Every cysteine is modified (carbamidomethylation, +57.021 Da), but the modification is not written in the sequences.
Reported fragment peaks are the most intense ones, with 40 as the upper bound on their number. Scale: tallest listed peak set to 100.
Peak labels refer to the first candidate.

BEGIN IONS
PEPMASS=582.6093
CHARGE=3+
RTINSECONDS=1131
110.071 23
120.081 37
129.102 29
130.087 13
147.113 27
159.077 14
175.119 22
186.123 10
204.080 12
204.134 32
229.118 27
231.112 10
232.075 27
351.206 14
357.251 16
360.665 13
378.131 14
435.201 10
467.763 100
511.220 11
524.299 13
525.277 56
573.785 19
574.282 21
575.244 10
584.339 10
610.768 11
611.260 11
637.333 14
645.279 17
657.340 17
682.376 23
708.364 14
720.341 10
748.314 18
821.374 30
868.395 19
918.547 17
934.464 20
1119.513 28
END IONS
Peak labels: 120.08 immonium F, 204.13 y2, 129.10 y1-H2O, 147.11 y1, 110.07 immonium H, 868.40 y9, 748.31 b6-NH3, 708.36 y8, 637.33 y7, 351.21 y3, 130.09 y1-NH3, 511.22 b8-NH3++, 611.26 b5-NH3, 610.77 b11-NH3++, 186.12 y2-H2O, 575.24 b10-NH3++
Candidate peptides: {"QFNHTHICAGASAFGK": "90%"}
PTMs: only the fixed ones
Theoretical neutral mass: 1744.8104 Da
Mass error: -2.5 ppm
Intensity explained: 35%
Protein match: Electron transfer flavoprotein subunit alpha, mitochondrial (ETFA, Q2KJE4)
Position in protein: 102-117

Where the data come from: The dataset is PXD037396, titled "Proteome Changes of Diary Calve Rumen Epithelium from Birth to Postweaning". Sample origin: Bos taurus. Conditions of this sample: strain: Holstein; material: rumen epithelium. Protein cleavage by trypsin. Spectra were recorded on Q Exactive HF using HCD fragmentation.